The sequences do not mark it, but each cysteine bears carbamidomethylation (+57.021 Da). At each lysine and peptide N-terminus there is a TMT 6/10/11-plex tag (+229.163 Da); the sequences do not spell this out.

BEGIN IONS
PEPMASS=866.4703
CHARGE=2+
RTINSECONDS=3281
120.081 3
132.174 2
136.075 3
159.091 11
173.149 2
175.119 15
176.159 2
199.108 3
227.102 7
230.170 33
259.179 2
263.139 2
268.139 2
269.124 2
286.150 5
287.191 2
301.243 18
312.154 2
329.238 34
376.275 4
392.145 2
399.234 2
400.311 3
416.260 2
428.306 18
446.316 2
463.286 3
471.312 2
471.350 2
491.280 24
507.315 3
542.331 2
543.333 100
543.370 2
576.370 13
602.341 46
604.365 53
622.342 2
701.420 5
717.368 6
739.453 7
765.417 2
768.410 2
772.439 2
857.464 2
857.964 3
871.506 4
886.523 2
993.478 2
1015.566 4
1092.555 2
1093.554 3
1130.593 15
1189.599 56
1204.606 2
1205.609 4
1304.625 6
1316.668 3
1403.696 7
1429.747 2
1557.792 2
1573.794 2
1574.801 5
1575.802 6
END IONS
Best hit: VVDPVFEDWLQR [confident]
Formula: C78[13C]4H123N18[15N]O22; Monoisotopic mass: 1730.9195 Da; Precursor mass error: +3.8 ppm; Backbone bonds with an ion: 11 of 11; Stretches of unproven order: none
Fragment matches:
175.119	y1
416.260	y3
602.341	y4
717.368	y5
993.478	y7
1092.555	y8
1189.599	y9
1304.625	y10
1403.696	y11
329.238	b1
428.306	b2
543.333	b3
739.453	b5
886.523	b6
1015.566	b7
1130.593	b8
1316.668	b9
1429.747	b10
286.150	y2-17
399.234	y3-17
301.243	a1
400.311	a2
857.464	p-18^2
312.154	internal-VDP
392.145	internal-FED
120.081	immonium F
159.091	immonium W
230.170	intact tag
857.964	p-18^2+i

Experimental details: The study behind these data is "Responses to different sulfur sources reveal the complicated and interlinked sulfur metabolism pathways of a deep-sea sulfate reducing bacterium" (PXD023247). The sample comes from Oceanidesulfovibrio marinus. Conditions of this sample: run type: fraction series; strain: CS1; material: cells. Digest: trypsin. Instrument: Q Exactive Plus (fragmentation by HCD).